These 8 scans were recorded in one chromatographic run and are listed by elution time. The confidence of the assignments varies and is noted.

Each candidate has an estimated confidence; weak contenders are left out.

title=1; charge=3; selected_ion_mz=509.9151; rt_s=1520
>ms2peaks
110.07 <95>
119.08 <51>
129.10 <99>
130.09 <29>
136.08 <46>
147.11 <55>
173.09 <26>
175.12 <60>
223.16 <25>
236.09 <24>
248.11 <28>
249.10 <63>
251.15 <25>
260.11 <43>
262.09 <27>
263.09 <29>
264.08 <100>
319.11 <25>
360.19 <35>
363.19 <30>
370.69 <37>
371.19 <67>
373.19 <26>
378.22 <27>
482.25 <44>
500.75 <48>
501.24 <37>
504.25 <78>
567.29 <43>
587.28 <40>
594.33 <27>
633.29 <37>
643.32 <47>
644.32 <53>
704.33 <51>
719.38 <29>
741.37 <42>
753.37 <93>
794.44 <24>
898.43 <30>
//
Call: LTHC(pam)NIAAEGASNR [very weak]
Identified fragments: {"175.12": "y1", "504.25": "y5", "633.29": "y6", "704.33": "y7", "753.37": "b6", "110.07": "immonium H"}

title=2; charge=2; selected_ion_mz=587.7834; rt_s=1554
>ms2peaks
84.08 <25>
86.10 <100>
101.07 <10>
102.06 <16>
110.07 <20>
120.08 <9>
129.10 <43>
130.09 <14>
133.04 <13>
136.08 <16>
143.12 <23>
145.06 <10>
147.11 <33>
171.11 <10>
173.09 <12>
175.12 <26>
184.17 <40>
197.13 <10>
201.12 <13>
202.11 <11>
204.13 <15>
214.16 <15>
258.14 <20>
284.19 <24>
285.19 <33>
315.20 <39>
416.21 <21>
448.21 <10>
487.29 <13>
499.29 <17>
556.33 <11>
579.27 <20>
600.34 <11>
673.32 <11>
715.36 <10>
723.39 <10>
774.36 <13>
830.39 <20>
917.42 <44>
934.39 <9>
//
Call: SGLSDDTP(ox)APAK [moderate]
Identified fragments: {"147.11": "y1", "315.20": "y3", "499.29": "y5", "600.34": "y6", "715.36": "y7", "830.39": "y8", "917.42": "y9", "145.06": "b2", "258.14": "b3", "129.10": "y1-H2O", "130.09": "y1-NH3", "201.12": "y2-NH3", "579.27": "precursor-NH3++", "143.12": "GL-CO internal", "171.11": "GL internal", "84.08": "immonium K-NH3", "86.10": "immonium L/I"}

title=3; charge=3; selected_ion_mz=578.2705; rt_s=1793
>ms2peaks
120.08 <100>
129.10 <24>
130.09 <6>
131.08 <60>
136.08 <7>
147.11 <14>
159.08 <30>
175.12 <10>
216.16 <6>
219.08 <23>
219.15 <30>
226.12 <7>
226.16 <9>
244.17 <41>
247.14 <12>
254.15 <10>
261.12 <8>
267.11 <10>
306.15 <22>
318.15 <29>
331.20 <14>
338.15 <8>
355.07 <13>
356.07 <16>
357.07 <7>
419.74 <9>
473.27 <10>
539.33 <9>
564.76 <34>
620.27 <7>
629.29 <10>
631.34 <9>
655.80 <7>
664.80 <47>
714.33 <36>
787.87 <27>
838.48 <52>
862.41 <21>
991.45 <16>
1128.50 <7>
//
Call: SAFVAEHEGC(pam)SAAASPK [moderate]
Identified fragments: {"147.11": "y1", "244.17": "y2", "331.20": "y3", "473.27": "y5", "631.34": "y7", "862.41": "y9", "991.45": "y10", "1128.50": "y11", "564.76": "y11++", "629.29": "y12++", "664.80": "y13++", "714.33": "y14++", "787.87": "y15++", "159.08": "b2", "306.15": "b3", "129.10": "y1-H2O", "130.09": "y1-NH3", "226.16": "y2-H2O", "620.27": "y12-H2O++", "655.80": "y13-H2O++", "131.08": "a2", "219.15": "FV-CO internal", "247.14": "FV internal", "267.11": "EH internal", "338.15": "AEH internal", "120.08": "immonium F"}

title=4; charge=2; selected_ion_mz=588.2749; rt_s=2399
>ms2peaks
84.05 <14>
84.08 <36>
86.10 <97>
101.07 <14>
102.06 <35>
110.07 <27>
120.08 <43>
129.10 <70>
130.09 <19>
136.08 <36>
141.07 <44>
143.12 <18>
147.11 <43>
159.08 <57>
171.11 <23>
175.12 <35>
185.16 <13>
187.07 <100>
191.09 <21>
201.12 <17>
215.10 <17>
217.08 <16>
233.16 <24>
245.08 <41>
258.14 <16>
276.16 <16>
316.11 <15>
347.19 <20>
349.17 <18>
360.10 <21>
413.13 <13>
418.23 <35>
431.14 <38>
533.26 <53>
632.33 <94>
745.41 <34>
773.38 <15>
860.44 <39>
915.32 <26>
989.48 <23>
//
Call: ADEDIVDAAEK [very strong]
Identified fragments: {"147.11": "y1", "276.16": "y2", "347.19": "y3", "418.23": "y4", "533.26": "y5", "632.33": "y6", "745.41": "y7", "860.44": "y8", "989.48": "y9", "187.07": "b2", "316.11": "b3", "431.14": "b4", "129.10": "y1-H2O", "130.09": "y1-NH3", "258.14": "y2-H2O", "413.13": "b4-H2O", "159.08": "a2", "215.10": "VD internal", "217.08": "DE-CO internal", "245.08": "DE internal", "360.10": "DED internal", "84.05": "immonium E-H2O", "84.08": "immonium K-NH3", "86.10": "immonium L/I", "102.06": "immonium E"}

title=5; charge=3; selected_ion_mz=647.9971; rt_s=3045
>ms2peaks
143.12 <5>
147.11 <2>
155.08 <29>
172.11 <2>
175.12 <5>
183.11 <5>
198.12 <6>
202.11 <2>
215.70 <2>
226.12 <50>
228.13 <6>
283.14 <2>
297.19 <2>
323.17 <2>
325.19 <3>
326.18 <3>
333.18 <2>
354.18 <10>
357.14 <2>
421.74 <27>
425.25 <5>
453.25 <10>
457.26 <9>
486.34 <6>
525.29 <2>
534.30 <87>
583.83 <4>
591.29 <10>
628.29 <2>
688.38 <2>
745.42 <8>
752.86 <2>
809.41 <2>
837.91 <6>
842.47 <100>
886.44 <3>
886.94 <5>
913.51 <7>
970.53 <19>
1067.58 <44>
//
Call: GLPGLEEAK(me)GGSEADAIADK [very weak]; else GLPGLEEAKGGSEAD(me)AIADK [very weak]; else GLPGLEEAKGGSE(me)ADAIADK [very weak]; else GLPGLEE(me)AKGGSEADAIADK [very weak]
Identified fragments, taking the likeliest candidate: {"147.11": "y1", "333.18": "y3", "752.86": "y15++", "809.41": "y16++", "837.91": "y17++", "886.44": "y18++", "591.29": "y18+++", "325.19": "b4", "143.12": "a2", "297.19": "a4", "886.94": "y18++ iso1"}

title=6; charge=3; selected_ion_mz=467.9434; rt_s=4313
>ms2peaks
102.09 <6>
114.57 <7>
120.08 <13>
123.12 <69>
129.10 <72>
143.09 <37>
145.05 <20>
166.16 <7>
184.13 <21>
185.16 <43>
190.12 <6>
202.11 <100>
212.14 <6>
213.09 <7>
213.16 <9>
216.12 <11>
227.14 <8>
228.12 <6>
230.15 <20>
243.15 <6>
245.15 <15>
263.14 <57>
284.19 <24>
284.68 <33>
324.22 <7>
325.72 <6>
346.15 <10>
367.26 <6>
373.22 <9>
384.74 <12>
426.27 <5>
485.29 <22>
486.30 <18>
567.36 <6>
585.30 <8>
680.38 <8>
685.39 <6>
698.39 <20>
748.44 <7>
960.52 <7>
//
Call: VLTKPDPFKLPF [moderate]
Identified fragments: {"263.14": "y2", "748.44": "y6", "960.52": "y8", "213.16": "b2", "486.30": "y4-H2O", "185.16": "a2", "120.08": "immonium F"}

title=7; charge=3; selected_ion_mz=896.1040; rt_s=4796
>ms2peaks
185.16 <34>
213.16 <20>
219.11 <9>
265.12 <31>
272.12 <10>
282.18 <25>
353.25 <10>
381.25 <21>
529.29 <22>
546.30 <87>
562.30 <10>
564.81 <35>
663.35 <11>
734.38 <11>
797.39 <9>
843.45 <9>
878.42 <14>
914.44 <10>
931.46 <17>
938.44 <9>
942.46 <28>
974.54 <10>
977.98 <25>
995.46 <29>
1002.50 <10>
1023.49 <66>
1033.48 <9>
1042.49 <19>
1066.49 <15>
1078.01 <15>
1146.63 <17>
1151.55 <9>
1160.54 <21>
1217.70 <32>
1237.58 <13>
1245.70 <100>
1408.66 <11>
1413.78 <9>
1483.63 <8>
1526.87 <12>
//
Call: IVGDFAEAGASFITFHPEASPH(ox)VDR [very weak]; else IVGDFAEAGASFITFHPEASP(ox)HVDR [very weak]
Identified fragments, taking the likeliest candidate: {"797.39": "y7", "1023.49": "y9", "1160.54": "y10", "1408.66": "y12", "878.42": "y15++", "942.46": "y17++", "977.98": "y18++", "1042.49": "y19++", "1078.01": "y20++", "1151.55": "y21++", "1237.58": "y23++", "213.16": "b2", "1033.48": "y19-H2O++", "185.16": "a2", "272.12": "VGD internal"}

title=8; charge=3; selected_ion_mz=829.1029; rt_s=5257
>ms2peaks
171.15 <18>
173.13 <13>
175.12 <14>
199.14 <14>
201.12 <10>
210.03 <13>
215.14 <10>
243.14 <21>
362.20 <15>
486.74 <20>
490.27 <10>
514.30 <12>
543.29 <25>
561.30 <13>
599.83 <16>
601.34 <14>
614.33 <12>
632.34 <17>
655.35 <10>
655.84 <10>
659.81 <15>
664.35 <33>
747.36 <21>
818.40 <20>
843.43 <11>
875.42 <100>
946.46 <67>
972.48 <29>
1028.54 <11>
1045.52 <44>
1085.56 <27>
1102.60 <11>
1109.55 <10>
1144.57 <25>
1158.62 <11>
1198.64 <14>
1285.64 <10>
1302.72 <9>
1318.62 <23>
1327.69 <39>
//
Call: ARQ(deam)ASVTQELLEIVAGADAAQSGAK [moderate]; else ARQASVTQ(deam)ELLEIVAGADAAQSGAK [very weak]
Identified fragments, taking the likeliest candidate: {"362.20": "y4", "490.27": "y5", "561.30": "y6", "632.34": "y7", "747.36": "y8", "818.40": "y9", "875.42": "y10", "946.46": "y11", "1045.52": "y12", "1158.62": "y13", "614.33": "b6", "843.43": "b8", "972.48": "b9", "486.74": "b9++", "1085.56": "b10", "543.29": "b10++", "1198.64": "b11", "599.83": "b11++", "1327.69": "b12", "664.35": "b12++", "201.12": "y2-NH3", "655.84": "b12-NH3++", "215.14": "EL-CO internal", "243.14": "EL internal"}

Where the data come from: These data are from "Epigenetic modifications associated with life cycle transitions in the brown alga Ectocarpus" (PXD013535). The sample derives from Ectocarpus siliculosus. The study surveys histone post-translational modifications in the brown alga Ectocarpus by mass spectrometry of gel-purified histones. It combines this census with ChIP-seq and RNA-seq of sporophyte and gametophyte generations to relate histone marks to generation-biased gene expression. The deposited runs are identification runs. Conditions of this sample: strain: Ec32; material: histones from isolated nuclei; extract: acid-extracted histones, SDS-PAGE gel band, protease digest. Protein cleavage by trypsin. These are HCD spectra acquired on Q Exactive HF-X.